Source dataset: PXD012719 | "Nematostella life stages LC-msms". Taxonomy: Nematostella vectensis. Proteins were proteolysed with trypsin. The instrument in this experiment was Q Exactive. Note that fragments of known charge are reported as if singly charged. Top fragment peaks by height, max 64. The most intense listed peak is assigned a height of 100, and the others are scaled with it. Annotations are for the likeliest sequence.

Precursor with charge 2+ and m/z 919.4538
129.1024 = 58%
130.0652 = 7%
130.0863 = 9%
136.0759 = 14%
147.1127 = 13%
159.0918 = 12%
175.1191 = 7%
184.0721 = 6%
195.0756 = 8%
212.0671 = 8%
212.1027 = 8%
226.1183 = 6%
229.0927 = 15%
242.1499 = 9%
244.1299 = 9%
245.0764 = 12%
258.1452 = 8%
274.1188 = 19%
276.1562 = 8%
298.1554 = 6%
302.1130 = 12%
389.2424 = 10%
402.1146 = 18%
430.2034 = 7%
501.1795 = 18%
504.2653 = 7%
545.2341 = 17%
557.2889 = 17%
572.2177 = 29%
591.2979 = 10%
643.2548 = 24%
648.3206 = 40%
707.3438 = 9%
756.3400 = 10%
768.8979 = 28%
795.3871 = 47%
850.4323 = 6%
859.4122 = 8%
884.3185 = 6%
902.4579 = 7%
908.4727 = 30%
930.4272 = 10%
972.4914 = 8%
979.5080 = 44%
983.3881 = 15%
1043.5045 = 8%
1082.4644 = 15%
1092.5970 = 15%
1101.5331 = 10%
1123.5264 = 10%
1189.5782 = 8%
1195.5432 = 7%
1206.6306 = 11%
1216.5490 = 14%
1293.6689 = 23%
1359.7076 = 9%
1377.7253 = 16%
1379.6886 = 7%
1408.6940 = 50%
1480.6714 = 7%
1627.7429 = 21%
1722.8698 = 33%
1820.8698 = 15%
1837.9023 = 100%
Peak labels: y(1) +K (147.1127), y(2) +E (276.1562), y(3) +L (389.2424), y(4) +D (504.2653), y(5) +S (591.2979), y(6) +G (648.3206), y(7) +F (795.3871), y(8) +L (908.4727), y(9) +A (979.5080), y(10) +L (1092.5970), y(11) +N (1206.6306), y(12) +S (1293.6689), y(13) +D (1408.6940), y(14)^2+ +K (768.8979), y(15) +W (1722.8698), b(2) +DW (302.1130), b(3) +K (430.2034), b(4) +D (545.2341), b(8) (930.4272), b(9) +L (1043.5045), y(1)-18 (129.1024), y(1)-17 (130.0863), y(2)-18 (258.1452), a(2) (274.1188), prec (1837.9023), int(KD) (244.1299), Imm-W (159.0918)
Likeliest peptide: DWKDSNLALFGSDLEK (99%)
Mods: none; Formula: C82H124N20O28; Theoretical neutral mass: 1836.8894 Da; Matched intensity: 60%; Bonds covered: 15 of 15; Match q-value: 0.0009; Termini: one end was not made by the enzyme